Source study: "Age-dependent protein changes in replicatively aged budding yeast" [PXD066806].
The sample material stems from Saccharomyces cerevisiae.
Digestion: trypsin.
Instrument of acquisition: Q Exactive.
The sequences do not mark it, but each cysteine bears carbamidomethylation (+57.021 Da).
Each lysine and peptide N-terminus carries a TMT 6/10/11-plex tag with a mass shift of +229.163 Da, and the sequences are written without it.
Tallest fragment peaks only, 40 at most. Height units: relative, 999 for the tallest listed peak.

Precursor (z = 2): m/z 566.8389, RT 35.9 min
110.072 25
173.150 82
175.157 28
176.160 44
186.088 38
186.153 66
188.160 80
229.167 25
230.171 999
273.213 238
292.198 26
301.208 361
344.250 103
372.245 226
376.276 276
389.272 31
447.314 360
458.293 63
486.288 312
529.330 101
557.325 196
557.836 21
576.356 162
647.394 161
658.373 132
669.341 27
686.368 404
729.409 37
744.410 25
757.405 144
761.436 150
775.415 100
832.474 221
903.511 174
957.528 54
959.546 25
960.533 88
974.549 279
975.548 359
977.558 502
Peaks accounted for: {"376.28": "y1", "447.31": "y2", "576.36": "y3", "647.39": "y4", "761.44": "y5", "832.47": "y6", "301.21": "b1", "372.25": "b2", "486.29": "b3", "557.33": "b4", "686.37": "b5", "757.41": "b6", "744.41": "y5-NH3", "669.34": "b5-NH3", "273.21": "a1", "344.25": "a2", "458.29": "a3", "529.33": "a4", "658.37": "a5", "729.41": "a6", "557.84": "prec-H2O²⁺", "186.09": "int. AN", "230.17": "intact tag"}
Rank 1: AANAEAK, almost certain, 99%
Modified residues: only the fixed ones | Chemical formula: C43[13C]8H87N11[15N]2O15 | Theoretical neutral mass: 1131.6654 Da | Mass error: -1.9 ppm | Backbone bonds with an ion: 6 of 6 | Peptide ends: one end was not made by the enzyme